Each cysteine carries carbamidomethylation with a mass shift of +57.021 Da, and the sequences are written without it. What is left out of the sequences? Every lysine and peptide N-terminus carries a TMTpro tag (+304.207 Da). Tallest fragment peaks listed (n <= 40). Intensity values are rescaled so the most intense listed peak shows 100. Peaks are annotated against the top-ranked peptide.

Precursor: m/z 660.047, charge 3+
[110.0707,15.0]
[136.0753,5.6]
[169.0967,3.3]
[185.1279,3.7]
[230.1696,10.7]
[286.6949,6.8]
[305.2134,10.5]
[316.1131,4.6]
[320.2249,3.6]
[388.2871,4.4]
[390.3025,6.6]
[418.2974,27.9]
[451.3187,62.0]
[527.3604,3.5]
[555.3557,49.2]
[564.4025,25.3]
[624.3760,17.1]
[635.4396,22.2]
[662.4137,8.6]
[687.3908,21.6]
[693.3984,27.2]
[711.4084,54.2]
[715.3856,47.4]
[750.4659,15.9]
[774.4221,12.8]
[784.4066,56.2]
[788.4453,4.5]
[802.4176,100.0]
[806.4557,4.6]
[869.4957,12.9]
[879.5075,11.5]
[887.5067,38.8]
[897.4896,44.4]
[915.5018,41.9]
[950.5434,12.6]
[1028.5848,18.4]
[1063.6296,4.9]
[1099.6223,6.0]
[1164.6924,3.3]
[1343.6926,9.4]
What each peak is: 451.3187 y1, 564.4025 y2, 635.4396 y3, 750.4659 y4, 879.5075 y5, 950.5434 y6, 1063.6296 y7, 418.2974 b1, 555.3557 b2, 715.3856 b3, 802.4176 b4, 915.5018 b5, 1028.5848 b6, 1099.6223 b7, 1343.6926 b9, 784.4066 b4-H2O, 897.4896 b5-H2O, 390.3025 a1, 527.3604 a2, 687.3908 a3, 774.4221 a4, 887.5067 a5, 185.1279 internal LA, 316.1131 internal AED, 110.0707 Imm-H, 305.2134 whole tag
Best candidate: IHCSILAEDAIK (confidence 99%)
Modified residues: only the fixed ones; Formula: C75[13C]14H150N18[15N]4O25S; Calculated mass: 1977.1214 Da; Share of listed intensity explained: 80%; Bonds covered: 11 of 11; Measured neutral mass: 1977.119 Da

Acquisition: Protein cleavage by trypsin. Instrument | Orbitrap Exploris 480. Peaks come from MaxQuant's processed lists, in which most multiply charged fragments are given as 1+.